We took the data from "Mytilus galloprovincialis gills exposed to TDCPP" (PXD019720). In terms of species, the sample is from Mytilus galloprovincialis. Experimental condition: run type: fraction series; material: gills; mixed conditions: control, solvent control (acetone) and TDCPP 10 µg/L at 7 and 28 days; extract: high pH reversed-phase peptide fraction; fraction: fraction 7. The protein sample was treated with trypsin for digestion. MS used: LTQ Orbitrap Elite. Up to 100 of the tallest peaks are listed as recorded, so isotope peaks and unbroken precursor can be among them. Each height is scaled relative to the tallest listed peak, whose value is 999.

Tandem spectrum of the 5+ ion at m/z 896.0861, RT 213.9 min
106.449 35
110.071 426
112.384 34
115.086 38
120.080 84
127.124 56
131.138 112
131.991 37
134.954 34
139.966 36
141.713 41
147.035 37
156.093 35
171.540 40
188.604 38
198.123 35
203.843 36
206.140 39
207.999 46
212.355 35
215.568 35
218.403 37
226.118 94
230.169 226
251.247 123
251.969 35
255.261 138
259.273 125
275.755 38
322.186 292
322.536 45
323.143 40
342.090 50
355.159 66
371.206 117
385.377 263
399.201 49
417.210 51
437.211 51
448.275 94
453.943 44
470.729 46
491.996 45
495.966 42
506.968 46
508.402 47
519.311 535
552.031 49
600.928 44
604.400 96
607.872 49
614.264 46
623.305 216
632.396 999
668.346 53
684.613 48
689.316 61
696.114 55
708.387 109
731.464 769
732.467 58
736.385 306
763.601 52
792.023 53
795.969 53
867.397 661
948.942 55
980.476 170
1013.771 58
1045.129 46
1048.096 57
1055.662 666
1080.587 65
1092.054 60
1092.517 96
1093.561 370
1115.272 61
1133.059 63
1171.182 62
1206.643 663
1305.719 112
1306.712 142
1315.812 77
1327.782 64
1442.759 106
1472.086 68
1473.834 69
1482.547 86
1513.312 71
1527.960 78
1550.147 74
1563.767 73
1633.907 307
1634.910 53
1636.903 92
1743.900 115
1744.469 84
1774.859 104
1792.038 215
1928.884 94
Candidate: (+229.16)-FAALVPQEEELDEHK(+229.16)VQITPPGFHVIILPFADDFR
Conf.: highly likely, 90%
Elemental formula: C204[13C]8H321N47[15N]2O57
Mass error: +0.1 ppm
Explained intensity: 51%
Backbone bonds with an ion: 13 of 34
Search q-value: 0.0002
Protein's organism: Mytilus galloprovincialis
What each peak is: imm. H (110.071); imm. F (120.080); reporter ion (127.124); reporter ion (131.138); int. PQ-CO (198.123); int. PQ (226.118); intact tag (230.169); y2 (322.186); int. PQE (355.159); int. PPGF (399.201); y3 (437.211); b2 (448.275); b3 (519.311); a4 (604.400); b4 (632.396); b5 (731.464); b5 iso1 (732.467); y7 (867.397); y8 (980.476); y9 (1093.561); y10 (1206.643); y11 (1305.719); y11 iso1 (1306.712); y12 (1442.759); y15 (1743.900)